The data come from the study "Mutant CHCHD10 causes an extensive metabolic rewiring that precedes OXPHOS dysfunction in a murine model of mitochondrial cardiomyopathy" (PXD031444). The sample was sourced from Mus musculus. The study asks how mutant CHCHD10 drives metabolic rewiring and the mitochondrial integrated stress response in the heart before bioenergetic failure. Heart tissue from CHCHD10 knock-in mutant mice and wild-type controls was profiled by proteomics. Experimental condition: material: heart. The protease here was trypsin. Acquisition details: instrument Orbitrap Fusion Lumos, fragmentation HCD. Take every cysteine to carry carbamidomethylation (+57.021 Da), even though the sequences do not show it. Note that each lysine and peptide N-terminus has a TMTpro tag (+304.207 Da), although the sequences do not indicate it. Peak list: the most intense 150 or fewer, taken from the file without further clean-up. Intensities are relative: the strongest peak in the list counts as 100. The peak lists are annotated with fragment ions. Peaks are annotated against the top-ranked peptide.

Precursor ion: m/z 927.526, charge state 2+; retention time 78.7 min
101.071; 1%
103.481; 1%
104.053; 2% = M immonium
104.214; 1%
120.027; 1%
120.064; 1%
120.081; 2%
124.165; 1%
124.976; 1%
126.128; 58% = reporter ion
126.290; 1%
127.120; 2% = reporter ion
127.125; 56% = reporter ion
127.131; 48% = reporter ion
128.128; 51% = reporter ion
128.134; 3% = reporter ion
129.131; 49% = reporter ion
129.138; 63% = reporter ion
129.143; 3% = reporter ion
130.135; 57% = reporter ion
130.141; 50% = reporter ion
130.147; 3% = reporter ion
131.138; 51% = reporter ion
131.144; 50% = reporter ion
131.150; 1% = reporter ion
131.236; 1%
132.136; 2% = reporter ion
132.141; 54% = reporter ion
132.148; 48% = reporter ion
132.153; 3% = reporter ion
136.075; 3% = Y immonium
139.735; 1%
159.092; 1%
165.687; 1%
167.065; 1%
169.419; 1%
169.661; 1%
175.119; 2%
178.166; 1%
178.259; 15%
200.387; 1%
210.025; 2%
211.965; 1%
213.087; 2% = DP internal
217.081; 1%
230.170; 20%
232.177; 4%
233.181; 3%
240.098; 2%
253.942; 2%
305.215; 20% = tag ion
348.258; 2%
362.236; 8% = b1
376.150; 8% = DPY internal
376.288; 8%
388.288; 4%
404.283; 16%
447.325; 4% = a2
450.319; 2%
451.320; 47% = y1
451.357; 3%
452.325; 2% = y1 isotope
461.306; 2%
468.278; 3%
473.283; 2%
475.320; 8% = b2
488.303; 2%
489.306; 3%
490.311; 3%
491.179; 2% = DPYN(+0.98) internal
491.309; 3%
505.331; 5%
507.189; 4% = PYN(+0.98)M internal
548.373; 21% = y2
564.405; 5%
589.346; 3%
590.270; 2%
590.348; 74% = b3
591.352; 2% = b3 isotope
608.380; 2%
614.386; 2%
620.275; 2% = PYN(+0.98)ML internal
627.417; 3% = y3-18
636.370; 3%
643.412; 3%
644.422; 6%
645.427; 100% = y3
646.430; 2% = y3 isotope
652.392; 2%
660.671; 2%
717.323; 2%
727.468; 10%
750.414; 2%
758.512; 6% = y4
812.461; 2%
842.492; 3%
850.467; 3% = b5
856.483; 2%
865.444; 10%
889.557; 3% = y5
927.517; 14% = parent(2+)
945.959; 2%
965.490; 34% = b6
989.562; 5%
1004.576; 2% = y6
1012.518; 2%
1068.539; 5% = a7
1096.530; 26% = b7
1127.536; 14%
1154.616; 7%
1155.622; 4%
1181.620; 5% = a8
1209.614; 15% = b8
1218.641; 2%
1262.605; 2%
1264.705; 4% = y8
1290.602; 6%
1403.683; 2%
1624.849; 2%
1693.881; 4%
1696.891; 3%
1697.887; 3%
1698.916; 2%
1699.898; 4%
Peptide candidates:
- GLDPYN(+0.98)MLPPK, 0.99
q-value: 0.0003
Precursor neutral mass: 1853.037 Da
Residues the ladder does not order: P4-Y5